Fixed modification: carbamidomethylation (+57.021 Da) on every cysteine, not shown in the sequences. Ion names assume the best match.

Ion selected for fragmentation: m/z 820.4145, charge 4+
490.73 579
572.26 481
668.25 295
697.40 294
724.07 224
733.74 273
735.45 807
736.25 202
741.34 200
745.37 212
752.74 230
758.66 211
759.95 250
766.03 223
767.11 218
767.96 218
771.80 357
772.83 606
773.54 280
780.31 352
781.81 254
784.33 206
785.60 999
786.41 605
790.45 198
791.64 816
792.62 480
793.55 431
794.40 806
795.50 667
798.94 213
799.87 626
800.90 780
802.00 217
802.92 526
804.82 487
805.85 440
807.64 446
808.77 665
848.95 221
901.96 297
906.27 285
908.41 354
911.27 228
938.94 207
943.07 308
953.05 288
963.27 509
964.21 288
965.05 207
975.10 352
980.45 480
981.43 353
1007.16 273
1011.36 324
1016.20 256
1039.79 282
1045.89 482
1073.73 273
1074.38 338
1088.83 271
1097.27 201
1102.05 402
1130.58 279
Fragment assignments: nothing assigned
Call: not identified

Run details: Digestion was done with trypsin. Fragmentation: CID. Low-resolution MS/MS; allow 0.5 m/z on fragment masses.